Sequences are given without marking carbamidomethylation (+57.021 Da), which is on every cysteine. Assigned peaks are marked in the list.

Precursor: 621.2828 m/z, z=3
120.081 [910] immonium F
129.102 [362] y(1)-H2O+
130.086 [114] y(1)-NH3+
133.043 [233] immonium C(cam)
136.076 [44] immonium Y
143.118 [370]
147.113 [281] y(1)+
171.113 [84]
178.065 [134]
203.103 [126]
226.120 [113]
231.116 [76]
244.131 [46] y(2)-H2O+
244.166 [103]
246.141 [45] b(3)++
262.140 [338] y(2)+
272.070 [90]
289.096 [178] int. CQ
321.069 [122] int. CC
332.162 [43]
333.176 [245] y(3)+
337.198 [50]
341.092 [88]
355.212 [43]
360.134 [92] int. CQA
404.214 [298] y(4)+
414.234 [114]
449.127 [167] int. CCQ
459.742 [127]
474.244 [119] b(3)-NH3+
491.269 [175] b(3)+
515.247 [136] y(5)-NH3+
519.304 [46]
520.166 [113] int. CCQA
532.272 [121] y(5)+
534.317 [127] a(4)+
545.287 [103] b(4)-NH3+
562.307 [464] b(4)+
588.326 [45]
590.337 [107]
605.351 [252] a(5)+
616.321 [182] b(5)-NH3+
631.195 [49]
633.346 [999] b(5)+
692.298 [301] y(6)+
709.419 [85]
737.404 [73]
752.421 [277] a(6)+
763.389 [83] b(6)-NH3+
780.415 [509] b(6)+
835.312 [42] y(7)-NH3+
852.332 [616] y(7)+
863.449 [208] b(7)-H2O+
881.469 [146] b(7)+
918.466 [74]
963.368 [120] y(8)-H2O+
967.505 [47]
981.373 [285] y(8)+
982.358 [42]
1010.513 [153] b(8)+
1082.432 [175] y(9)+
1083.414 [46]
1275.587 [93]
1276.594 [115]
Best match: RYK(carb)AAFTECCQAADK
ID confidence: 60%
Alternative assignments: (carb)-RYKAAFTECCQAADK, probability 30%
The peaks do not settle the modification site.
Protein match: Albumin (ALB, P02768)
Location: 184-198
Organism: Homo sapiens

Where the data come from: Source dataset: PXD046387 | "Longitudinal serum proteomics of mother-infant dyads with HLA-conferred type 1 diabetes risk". The biological material was derived from Homo sapiens. Experimental condition: material: serum; clinical group: HLA-conferred type 1 diabetes risk. Proteins were subjected to digestion with trypsin. Fragmentation by HCD; spectra measured on Q Exactive HF.